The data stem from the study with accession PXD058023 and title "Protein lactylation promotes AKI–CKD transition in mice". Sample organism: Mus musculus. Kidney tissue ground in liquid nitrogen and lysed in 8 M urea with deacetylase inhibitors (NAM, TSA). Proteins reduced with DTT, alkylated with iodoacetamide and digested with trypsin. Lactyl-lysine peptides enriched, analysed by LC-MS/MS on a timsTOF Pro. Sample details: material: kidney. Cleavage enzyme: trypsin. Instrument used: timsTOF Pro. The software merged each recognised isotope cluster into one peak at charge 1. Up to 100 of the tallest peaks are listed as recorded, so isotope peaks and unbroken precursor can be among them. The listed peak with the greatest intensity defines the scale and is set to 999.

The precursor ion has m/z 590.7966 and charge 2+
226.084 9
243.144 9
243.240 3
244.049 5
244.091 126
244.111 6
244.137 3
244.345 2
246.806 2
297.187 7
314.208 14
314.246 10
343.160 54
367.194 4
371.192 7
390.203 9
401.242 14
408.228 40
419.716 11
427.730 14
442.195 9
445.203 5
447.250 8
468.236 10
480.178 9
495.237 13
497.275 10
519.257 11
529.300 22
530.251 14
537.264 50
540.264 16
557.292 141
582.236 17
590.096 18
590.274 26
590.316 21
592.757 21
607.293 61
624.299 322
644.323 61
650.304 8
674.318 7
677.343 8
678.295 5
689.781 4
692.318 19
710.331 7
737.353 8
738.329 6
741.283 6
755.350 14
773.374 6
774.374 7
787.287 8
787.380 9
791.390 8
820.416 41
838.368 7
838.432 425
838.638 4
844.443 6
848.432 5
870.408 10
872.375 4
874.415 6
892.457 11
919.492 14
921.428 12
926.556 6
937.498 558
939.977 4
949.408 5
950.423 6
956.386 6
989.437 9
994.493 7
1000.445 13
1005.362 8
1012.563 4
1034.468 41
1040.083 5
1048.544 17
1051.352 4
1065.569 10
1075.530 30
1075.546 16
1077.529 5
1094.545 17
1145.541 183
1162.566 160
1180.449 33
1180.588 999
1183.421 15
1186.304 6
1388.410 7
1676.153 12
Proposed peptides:
1) DQVK(+86.04)SEFNK (prob. 0.90)
Mods: hydroxyisobutyrylation on K4; Molecular formula: C51H81N13O19; Error: +1.3 ppm; Share of listed intensity explained: 74%; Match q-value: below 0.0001; Protein match: CD63 antigen (Cd63, P41731); Location: 109-117; Taxon: Mus musculus; Residues whose order the peaks leave open: F7-N8
Peak labels: 408.228 -> y3 +FNK | 537.264 -> y4 +E | 624.299 -> y5 +S | 838.432 -> y6 +K(+86.04) | 419.716 -> y6²⁺ | 937.498 -> y7 +V | 1065.569 -> y8 +Q | 244.091 -> b2 +DQ | 343.160 -> b3 +V | 557.292 -> b4 +K(+86.04) | 644.323 -> b5 +S | 773.374 -> b6 +E | 1034.468 -> b8 +FN | 243.144 -> y2-H2O | 519.257 -> y4-H2O | 820.416 -> y6-H2O | 919.492 -> y7-H2O | 1048.544 -> y8-NH3 | 226.084 -> b2-H2O | 540.264 -> b4-NH3 | 755.350 -> b6-H2O | 529.300 -> a4 | 1180.588 -> parent | 314.208 -> internal VK(+86.04) | 401.242 -> internal VK(+86.04)S